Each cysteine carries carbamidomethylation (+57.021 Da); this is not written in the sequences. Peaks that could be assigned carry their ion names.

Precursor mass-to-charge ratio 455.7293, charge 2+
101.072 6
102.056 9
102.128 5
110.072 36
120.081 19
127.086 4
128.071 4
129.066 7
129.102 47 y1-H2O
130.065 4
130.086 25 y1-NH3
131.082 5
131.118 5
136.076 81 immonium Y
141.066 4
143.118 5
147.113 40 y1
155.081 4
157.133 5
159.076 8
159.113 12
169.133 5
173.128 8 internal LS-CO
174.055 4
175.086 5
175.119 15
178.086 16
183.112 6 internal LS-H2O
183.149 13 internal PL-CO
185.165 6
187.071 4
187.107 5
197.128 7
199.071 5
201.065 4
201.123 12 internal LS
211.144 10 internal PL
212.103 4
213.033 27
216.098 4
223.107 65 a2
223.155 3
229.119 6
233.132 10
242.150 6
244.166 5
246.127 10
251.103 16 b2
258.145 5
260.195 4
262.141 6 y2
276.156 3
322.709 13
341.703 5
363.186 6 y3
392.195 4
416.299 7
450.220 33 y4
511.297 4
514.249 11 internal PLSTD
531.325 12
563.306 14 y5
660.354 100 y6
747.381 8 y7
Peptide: YSPLSTDK [99%]
Formula: C40H63N9O15 | Bond coverage: 7 of 7 | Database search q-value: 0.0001 | Organism: Danio rerio | Precursor neutral mass: 909.444 Da

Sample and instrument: The sample material stems from Danio rerio. Recorded for this sample: material: larval heads. Protease used: trypsin. These spectra were measured on Q Exactive. Processing: isotope clusters collapsed and converted to charge 1; other peaks left as measured.